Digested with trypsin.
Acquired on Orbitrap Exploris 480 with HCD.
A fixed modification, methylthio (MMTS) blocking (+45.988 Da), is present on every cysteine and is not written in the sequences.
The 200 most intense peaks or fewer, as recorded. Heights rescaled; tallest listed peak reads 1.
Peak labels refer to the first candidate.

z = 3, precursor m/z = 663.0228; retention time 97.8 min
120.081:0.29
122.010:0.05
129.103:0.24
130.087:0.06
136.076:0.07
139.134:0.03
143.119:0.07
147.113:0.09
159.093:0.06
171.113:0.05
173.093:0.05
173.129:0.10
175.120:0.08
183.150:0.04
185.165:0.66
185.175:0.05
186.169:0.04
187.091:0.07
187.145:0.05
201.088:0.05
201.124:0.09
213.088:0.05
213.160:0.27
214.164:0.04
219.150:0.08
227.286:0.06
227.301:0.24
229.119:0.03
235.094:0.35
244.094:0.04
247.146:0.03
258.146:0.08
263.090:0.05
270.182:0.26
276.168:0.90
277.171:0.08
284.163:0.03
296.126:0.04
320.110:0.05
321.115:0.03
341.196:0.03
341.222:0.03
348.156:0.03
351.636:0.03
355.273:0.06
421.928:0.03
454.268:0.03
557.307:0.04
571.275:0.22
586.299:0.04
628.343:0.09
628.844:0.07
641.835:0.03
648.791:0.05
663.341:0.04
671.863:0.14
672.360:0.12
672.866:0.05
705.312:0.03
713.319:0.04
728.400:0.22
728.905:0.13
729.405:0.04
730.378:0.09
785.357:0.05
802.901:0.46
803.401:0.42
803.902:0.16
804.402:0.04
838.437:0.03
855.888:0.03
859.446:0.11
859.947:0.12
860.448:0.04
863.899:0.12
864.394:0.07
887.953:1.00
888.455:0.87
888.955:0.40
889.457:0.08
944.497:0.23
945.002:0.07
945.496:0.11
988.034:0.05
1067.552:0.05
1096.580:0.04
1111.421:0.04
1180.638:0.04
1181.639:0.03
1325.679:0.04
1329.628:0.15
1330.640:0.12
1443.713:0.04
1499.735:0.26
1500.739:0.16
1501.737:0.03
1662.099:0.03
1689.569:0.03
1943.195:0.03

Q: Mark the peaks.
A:
143.119 → int LG-CO
171.113 → int LG
173.129 → int LS-CO
175.120 → y1
185.165 → a2
186.169 → a2 13C
201.124 → int LS
213.160 → b2
214.164 → b2 13C
235.094 → int LC-CO
263.090 → int LC
270.182 → b3
276.168 → y2
277.171 → y2 13C
320.110 → int GLC
557.307 → y9²⁺
628.343 → y11²⁺
628.844 → y11²⁺ 13C
671.863 → y12²⁺
672.360 → y12²⁺ 13C
672.866 → y12²⁺ 13C2
728.400 → y13²⁺
728.905 → y13²⁺ 13C
729.405 → y13²⁺ 13C2
730.378 → y6
802.901 → y14²⁺
803.401 → y14²⁺ 13C
803.902 → y14²⁺ 13C2
804.402 → y14²⁺ 13C3
859.446 → y15²⁺
859.947 → y15²⁺ 13C
860.448 → y15²⁺ 13C2
887.953 → y16²⁺
888.455 → y16²⁺ 13C
888.955 → y16²⁺ 13C2
889.457 → y16²⁺ 13C3
944.497 → y17²⁺
945.002 → y17²⁺ 13C
945.496 → y17²⁺ 13C2
1096.580 → y9-NH3
1325.679 → y12-NH3

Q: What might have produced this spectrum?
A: VLGLCLSAALNRPLEDTR
Reliability: 99%
Other possibilities: n/a

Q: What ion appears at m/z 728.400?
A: m/z 728.400 corresponds to y13²⁺, i.e. the last 13 residues (LSAALNRPLEDTR), charge 2+.

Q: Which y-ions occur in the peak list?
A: y1, y2, y6, y9, y11, y12, y13, y14, y15, y16 and y17.